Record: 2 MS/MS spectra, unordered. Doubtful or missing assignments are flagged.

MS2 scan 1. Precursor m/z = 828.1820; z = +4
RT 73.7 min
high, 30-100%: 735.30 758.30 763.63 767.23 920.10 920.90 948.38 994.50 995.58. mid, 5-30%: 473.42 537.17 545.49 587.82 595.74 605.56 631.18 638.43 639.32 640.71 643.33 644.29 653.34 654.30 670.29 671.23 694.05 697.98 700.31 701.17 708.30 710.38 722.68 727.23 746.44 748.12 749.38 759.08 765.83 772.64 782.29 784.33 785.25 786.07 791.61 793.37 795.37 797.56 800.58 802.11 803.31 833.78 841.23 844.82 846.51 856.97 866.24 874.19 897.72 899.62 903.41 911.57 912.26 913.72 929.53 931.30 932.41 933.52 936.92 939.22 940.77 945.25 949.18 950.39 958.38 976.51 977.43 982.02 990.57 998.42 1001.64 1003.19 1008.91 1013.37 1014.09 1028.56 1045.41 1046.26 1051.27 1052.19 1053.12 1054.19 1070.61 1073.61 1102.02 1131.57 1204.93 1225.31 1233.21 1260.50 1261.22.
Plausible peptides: {"IITHPNFNGNTLDNDIMLIKLSSPATLNSR": "98%"}
Cleavages seen: 6 of 29
Protein match: Trypsin (P00761)
Annotated peaks:
758.30  y(7)
932.41  y(9)
933.52  y(9) 13C
936.92  y(17)(2+)
994.50  b(9) or y(18)(2+)
1045.41  y(10)
1046.26  y(10) 13C
1051.27  y(19)(2+)
1233.21  b(22)(2+)

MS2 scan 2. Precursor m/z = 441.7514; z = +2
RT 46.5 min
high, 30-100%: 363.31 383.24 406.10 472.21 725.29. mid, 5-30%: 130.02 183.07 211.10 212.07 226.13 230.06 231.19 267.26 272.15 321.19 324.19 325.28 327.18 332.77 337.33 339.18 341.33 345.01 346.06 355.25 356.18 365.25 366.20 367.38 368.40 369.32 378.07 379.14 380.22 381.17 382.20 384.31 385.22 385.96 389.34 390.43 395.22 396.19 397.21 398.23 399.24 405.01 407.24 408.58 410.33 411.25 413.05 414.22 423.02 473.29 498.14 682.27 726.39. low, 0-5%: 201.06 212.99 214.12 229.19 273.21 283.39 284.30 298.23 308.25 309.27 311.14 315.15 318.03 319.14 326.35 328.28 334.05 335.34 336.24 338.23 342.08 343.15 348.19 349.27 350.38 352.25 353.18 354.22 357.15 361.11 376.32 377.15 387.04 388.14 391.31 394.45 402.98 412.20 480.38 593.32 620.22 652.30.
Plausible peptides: not identified

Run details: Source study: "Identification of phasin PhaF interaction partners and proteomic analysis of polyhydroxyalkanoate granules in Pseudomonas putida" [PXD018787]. Species sampled: Pseudomonas putida KT2440. Sample details: strain: KT2440; material: soluble cell lysate, Ni-Sepharose eluate; treatment: none (no bait); medium: M63 nitrogen-limited minimal medium with 15 mM sodium octanoate; time: 24 hours; extract: Ni-Sepharose affinity elution. The peptides result from digestion with trypsin. The mass spectrometer used was LTQ Orbitrap Velos, with CID as the fragmentation method. Fragment tolerance: 0.5 m/z.